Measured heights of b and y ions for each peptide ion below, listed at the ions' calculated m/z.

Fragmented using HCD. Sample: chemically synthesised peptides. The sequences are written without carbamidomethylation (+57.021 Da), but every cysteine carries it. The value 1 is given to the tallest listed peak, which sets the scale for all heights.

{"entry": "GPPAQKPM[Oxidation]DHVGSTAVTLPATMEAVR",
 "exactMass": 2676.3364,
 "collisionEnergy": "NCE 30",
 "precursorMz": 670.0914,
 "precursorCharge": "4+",
 "mz": [155.081, 175.119, 252.134, 345.224, 437.726, 451.230, 474.267, 494.268, 564.279, 579.325, 587.787, 605.308, 616.298, 659.814, 706.355, 710.338, 745.856, 777.392, 778.380, 795.391, 823.413, 845.914, 870.459, 874.445, 902.457, 987.529, 1088.577],
 "RelativeIntensity": [0.08, 0.03, 0.04, 0.03, 0.50, 0.03, 0.07, 0.04, 0.04, 0.03, 0.03, 0.09, 0.03, 0.01, 0.23, 0.05, 0.28, 0.16, 0.06, 0.22, 0.02, 0.30, 0.04, 1.00, 0.13, 0.03, 0.03],
 "label": ["b2+", "y1+", "b3+", "y3+", "y8++", "b5+", "y4+", "y9++", "b17+++", "b6+", "b11++", "y5+", "b12++", "b13++", "y6+", "b14++", "b15++", "y7+", "b23+++", "b16++", "b8+", "b17++", "y17++", "y8+", "b18++", "y9+", "y10+"]}

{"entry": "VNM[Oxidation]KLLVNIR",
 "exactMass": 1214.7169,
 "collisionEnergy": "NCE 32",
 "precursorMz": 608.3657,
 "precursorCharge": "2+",
 "mz": [175.119, 214.119, 288.203, 361.154, 402.246, 428.292, 489.249, 501.314, 501.810, 521.310, 558.832, 602.333, 614.398, 715.417, 727.482, 855.577, 1002.613],
 "RelativeIntensity": [0.22, 0.28, 0.06, 0.16, 0.22, 0.08, 0.05, 0.39, 0.33, 0.03, 0.45, 0.11, 0.86, 0.05, 1.00, 0.45, 0.09],
 "label": ["y1+", "b2+", "y2+", "b3+", "y3+", "y7++", "b4+", "y4+", "y8++", "b9++", "y9++", "b5+", "y5+", "b6+", "y6+", "y7+", "y8+"]}

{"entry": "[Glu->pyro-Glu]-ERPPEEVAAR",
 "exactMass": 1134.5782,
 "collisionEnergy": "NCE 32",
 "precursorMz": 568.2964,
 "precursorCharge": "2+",
 "mz": [175.119, 246.156, 268.140, 317.193, 360.669, 386.203, 410.203, 416.262, 434.730, 445.722, 512.780, 545.304, 591.289, 674.347, 720.331, 771.400, 819.400, 868.452, 890.437, 961.474],
 "RelativeIntensity": [0.24, 0.02, 1.00, 0.04, 0.01, 0.05, 0.02, 0.12, 0.46, 0.02, 0.01, 0.12, 0.06, 0.04, 0.13, 0.11, 0.07, 0.88, 0.10, 0.12],
 "label": ["y1+", "y2+", "b2+", "y3+", "b6++", "y7++", "b7++", "y4+", "y8++", "b8++", "y9++", "y5+", "b5+", "y6+", "b6+", "y7+", "b7+", "y8+", "b8+", "b9+"]}

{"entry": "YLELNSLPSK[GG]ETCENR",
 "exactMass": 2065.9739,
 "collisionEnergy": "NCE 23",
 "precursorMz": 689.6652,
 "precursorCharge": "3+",
 "mz": [175.119, 277.155, 289.162, 340.145, 406.197, 418.204, 519.281, 525.735, 569.251, 578.235, 617.778, 633.324, 674.320, 679.283, 717.836, 720.356, 774.857, 808.325, 831.399, 833.440, 895.921, 952.463, 1050.463, 1137.495, 1234.548, 1347.632, 1434.664],
 "RelativeIntensity": [0.01, 0.39, 0.02, 0.01, 0.20, 0.02, 0.05, 0.03, 0.03, 0.07, 0.87, 0.03, 0.14, 0.11, 0.14, 0.03, 0.36, 0.11, 0.41, 0.04, 1.00, 0.14, 0.02, 0.02, 0.36, 0.01, 0.01],
 "label": ["y1+", "b2+", "y2+", "y5++", "b3+", "y3+", "b4+", "y7++", "y8++", "y4+", "y9++", "b5+", "y10++", "y5+", "y11++", "b6+", "y12++", "y6+", "y13++", "b7+", "y14++", "y15++", "y7+", "y8+", "y9+", "y10+", "y11+"]}

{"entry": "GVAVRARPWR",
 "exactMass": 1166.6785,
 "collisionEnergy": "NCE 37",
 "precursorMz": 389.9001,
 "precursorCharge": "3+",
 "mz": [157.097, 175.119, 228.134, 229.629, 307.680, 343.198, 355.725, 361.198, 458.251, 483.304, 506.302, 554.341, 614.352],
 "RelativeIntensity": [0.39, 1.00, 0.11, 0.04, 0.02, 0.11, 0.07, 0.09, 0.55, 0.11, 0.18, 0.04, 0.04],
 "label": ["b2+", "y1+", "b3+", "y3++", "y4++", "y5++", "b7++", "y2+", "y3+", "b5+", "y8++", "b6+", "y4+"]}

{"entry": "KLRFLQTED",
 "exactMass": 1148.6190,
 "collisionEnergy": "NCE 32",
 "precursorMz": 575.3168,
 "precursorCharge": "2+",
 "mz": [134.045, 263.087, 329.724, 364.135, 393.753, 398.287, 444.277, 508.798, 545.356, 658.440, 786.498, 887.546, 908.447, 1016.589, 1021.531],
 "RelativeIntensity": [0.19, 0.17, 0.07, 0.23, 0.31, 0.12, 0.27, 0.47, 0.09, 0.41, 1.00, 0.23, 0.21, 0.10, 0.28],
 "label": ["y1+", "y2+", "b5++", "y3+", "b6++", "b3+", "b7++", "b8++", "b4+", "b5+", "b6+", "b7+", "y7+", "b8+", "y8+"]}

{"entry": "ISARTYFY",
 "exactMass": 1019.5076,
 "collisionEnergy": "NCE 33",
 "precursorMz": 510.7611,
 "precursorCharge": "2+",
 "mz": [182.081, 201.123, 329.150, 428.262, 529.309, 692.373, 749.362, 820.399, 839.441, 907.431],
 "RelativeIntensity": [0.47, 0.07, 0.13, 0.06, 0.09, 0.52, 0.04, 0.33, 0.39, 1.00],
 "label": ["y1+", "b2+", "y2+", "b4+", "b5+", "b6+", "y5+", "y6+", "b7+", "y7+"]}

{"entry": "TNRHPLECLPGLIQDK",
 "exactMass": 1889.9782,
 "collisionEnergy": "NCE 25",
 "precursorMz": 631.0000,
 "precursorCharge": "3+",
 "mz": [360.201, 385.724, 424.722, 504.738, 509.258, 561.280, 691.871, 770.441, 1043.555, 1121.552, 1172.598],
 "RelativeIntensity": [0.11, 0.33, 0.17, 0.44, 0.17, 0.89, 0.17, 1.00, 0.06, 0.11, 0.11],
 "label": ["b6++", "y7++", "b7++", "b8++", "b4+", "b9++", "y12++", "y7+", "y9+", "b9+", "y10+"]}

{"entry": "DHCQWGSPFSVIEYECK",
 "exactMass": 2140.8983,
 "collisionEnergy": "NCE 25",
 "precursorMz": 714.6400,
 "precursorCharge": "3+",
 "mz": [147.113, 253.093, 307.143, 392.645, 421.192, 436.161, 470.726, 484.688, 514.242, 541.182, 558.222, 599.249, 601.738, 636.302, 651.272, 679.818, 707.814, 708.329, 727.262, 728.292, 772.335, 784.283, 801.369, 841.376, 871.315, 940.444, 1027.476, 1115.436, 1174.545, 1202.468, 1271.598, 1301.537],
 "RelativeIntensity": [0.06, 0.04, 0.14, 0.05, 0.17, 0.12, 0.01, 0.07, 0.02, 0.11, 0.11, 0.40, 0.16, 0.69, 0.09, 0.03, 0.03, 0.11, 0.12, 0.84, 0.03, 0.13, 0.03, 1.00, 0.66, 0.25, 0.44, 0.12, 0.11, 0.06, 0.13, 0.11],
 "label": ["y1+", "b2+", "y2+", "b6++", "y6++", "b7++", "y7++", "b8++", "y8++", "b4+", "b9++", "y4+", "b10++", "y10++", "b11++", "y11++", "b12++", "y12++", "b5+", "y5+", "b13++", "b6+", "y13++", "y6+", "b7+", "y7+", "y8+", "b9+", "y9+", "b10+", "y10+", "b11+"]}

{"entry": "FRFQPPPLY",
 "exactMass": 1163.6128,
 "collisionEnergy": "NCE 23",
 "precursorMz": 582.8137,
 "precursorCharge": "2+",
 "mz": [182.081, 304.177, 338.682, 387.208, 392.218, 435.735, 451.245, 489.271, 492.277, 579.304, 586.324, 676.357, 773.409, 983.546],
 "RelativeIntensity": [0.41, 0.02, 0.18, 0.74, 0.09, 1.00, 0.02, 0.25, 0.71, 1.00, 0.82, 0.25, 0.10, 0.69],
 "label": ["y1+", "b2+", "b5++", "b6++", "y3+", "b7++", "b3+", "y4+", "b8++", "b4+", "y5+", "b5+", "b6+", "b8+"]}

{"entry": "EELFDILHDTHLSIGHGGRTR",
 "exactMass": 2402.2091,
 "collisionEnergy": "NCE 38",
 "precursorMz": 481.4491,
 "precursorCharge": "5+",
 "mz": [175.119, 228.461, 259.092, 273.659, 276.167, 342.188, 370.699, 397.555, 427.241, 431.237, 469.580, 470.757, 489.289, 515.266, 527.299, 546.311, 552.961, 590.655, 595.829, 628.998, 646.353, 683.370, 703.866, 740.391, 772.395, 828.938, 853.475, 885.480, 940.507, 1053.591],
 "RelativeIntensity": [0.19, 0.02, 0.12, 0.04, 0.08, 0.15, 0.30, 0.16, 0.25, 0.05, 0.06, 1.00, 0.05, 0.88, 0.74, 0.17, 0.23, 0.03, 0.41, 0.09, 0.96, 0.07, 0.95, 0.16, 0.40, 0.11, 0.04, 0.02, 0.09, 0.03],
 "label": ["y1+", "y6+++", "b2+", "y5++", "y2+", "y6++", "y7++", "y11+++", "y8++", "y12+++", "y13+++", "y9++", "y4+", "y14+++", "y10++", "y5+", "y15+++", "y16+++", "y11++", "y17+++", "y12++", "y6+", "y13++", "y7+", "y14++", "y15++", "y8+", "y16++", "y9+", "y10+"]}